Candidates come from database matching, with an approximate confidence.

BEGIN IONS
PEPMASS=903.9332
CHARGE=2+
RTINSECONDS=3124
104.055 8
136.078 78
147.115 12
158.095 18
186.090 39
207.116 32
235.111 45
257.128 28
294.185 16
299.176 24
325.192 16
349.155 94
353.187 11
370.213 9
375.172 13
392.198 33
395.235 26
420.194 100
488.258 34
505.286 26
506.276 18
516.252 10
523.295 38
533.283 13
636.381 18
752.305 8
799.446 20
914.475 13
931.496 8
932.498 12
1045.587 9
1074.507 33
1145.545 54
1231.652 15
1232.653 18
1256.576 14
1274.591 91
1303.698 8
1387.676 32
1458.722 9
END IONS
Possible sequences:
1) YANAIEAC[Carbamidomethyl]DYIQTFK: 99%
Elemental formula: C81H119N19O26S
Share of listed intensity explained: 84%
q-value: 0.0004
Neutral mass: 1805.852 Da
Peak annotations: Imm-Y = 136.078, y1 = 147.115, int. AN-CO = 158.095, int. AN = 186.090, a2 = 207.116, b2 = 235.111, int. ANA = 257.128, y2 = 294.185, int. NAI = 299.176, b3 = 349.155, int. ANAI = 370.213, a4 = 392.198, y3 = 395.235, b4 = 420.194, y4-H2O = 505.286, b5-NH3 = 516.252, y4 = 523.295, b5 = 533.283, y5 = 636.381, y6 = 799.446, y7 = 914.475, y8 = 1074.507, y9 = 1145.545, y10-H2O = 1256.576, y10 = 1274.591, y11 = 1387.676, y12 = 1458.722

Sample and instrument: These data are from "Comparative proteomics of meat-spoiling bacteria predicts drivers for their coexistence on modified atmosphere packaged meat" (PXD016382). Sample conditions: material: bacterial cells; medium: meat simulation medium; time: exponential growth phase. The proteins had been digested by trypsin. Instrument: Q Exactive HF-X, HCD.